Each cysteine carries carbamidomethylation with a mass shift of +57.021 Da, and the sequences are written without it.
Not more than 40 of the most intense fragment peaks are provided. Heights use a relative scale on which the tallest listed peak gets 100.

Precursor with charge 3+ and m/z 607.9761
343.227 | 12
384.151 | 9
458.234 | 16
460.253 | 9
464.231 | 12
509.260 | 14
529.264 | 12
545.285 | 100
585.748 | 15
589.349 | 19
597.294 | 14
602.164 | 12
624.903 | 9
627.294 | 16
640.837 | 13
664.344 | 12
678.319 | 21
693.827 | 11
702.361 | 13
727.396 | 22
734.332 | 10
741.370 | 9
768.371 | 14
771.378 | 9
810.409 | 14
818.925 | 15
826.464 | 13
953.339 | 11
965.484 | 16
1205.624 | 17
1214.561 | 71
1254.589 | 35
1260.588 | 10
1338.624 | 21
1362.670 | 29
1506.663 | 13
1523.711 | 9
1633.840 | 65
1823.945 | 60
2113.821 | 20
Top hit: STPGAKGEGPDVHMTLPK
Assignment confidence: 40%
Neutral mass: 1820.906 Da
Annotated peaks: 589.349: y5, 1633.840: y16, 545.285: y16+++

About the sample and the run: Sample source (organism): Homo sapiens. The digesting enzyme was trypsin. Spectra from maXis.